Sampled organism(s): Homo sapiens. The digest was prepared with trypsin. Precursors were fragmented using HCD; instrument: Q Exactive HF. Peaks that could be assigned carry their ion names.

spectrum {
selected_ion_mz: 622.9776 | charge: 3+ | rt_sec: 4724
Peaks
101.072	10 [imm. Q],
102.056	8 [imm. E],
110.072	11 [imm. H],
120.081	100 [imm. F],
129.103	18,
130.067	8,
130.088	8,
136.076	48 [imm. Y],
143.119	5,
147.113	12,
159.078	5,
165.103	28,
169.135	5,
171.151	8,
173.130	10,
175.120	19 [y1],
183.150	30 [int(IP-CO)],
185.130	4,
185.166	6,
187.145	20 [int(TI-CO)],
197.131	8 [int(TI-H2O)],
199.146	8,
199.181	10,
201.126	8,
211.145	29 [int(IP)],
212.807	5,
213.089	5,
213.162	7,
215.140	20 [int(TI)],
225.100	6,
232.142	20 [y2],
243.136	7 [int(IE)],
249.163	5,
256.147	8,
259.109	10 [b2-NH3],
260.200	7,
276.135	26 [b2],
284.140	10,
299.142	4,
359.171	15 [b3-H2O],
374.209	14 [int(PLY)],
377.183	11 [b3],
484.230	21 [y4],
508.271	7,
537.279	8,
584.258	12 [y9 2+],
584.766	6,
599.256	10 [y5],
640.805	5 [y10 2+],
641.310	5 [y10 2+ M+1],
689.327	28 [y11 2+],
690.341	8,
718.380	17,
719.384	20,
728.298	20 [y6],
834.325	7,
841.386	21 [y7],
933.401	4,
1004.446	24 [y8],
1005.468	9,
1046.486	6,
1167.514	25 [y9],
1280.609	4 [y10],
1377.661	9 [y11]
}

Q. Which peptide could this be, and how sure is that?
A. FQTIPLYYIEDHN(deam)GR
Conf.: 98%